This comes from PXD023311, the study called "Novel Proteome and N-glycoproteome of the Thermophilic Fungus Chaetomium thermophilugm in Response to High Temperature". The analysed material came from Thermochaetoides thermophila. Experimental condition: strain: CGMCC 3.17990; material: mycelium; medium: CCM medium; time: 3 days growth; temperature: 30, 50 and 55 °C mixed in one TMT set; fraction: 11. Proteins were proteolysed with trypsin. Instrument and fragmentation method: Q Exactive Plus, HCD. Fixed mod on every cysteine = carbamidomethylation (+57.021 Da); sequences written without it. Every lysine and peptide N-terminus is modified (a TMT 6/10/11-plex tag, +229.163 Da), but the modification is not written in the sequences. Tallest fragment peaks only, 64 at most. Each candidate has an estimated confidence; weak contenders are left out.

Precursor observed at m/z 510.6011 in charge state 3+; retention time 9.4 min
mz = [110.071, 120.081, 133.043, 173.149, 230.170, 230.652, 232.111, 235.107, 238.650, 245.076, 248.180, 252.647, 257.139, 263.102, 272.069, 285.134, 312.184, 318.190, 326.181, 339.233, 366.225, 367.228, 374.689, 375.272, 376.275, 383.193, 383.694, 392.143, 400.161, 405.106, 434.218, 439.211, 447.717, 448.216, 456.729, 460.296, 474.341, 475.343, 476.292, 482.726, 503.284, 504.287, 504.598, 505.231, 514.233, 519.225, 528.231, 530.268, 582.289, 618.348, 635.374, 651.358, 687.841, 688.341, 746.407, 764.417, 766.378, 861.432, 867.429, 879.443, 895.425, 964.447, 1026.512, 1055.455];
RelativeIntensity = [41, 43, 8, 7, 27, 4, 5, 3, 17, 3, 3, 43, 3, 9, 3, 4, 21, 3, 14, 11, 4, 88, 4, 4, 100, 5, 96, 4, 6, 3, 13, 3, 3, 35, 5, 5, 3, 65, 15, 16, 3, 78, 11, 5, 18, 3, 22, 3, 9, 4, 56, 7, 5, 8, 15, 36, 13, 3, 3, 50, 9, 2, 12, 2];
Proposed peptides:
1. HHFDECVK (confident, 99%)
PTMs: only the fixed ones
Theoretical neutral mass: 1528.7862 Da
Precursor mass error: -3.1 ppm
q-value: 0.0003
Protein match: Cytochrome b-c1 complex subunit 6, mitochondrial (CTHT_0040770, G0SA26)
Protein positions: 91-98
Taxon: Chaetomium thermophilum
Observed mass: 1528.781 Da
Order not fixed by the main ion series: none
Annotation: {"y1": 376.275, "b4(2+)": 383.694, "b1": 367.228, "b2": 504.287, "y2": 475.343, "y3": 635.374, "y5": 879.443, "imm F": 120.081, "b2(2+)": 252.647, "imm H": 110.071, "y4": 764.417, "b5(2+)": 448.216, "intact tag": 230.170, "b6(2+)": 528.231, "y4-H2O": 746.407, "a2": 476.292, "b3(2+)": 326.181, "b4": 766.378, "y6": 1026.512, "a1": 339.233, "precursor-H2O(3+)": 504.598, "FD internal": 263.102, "b5": 895.425, "y7(2+)": 582.289, "imm C(cam)": 133.043, "b3": 651.358, "HFD internal": 400.161, "HF internal": 285.134, "b4-H2O(2+)": 374.689, "FDE internal": 392.143, "y3-NH3": 618.348, "DE internal": 245.076, "y3(2+)": 318.190, "DEC internal": 405.106, "FD-CO internal": 235.107, "y5-H2O": 861.432, "HF-CO internal": 257.139, "b6-H2O(2+)": 519.225, "a5": 867.429, "b5-H2O(2+)": 439.211, "b6": 1055.455}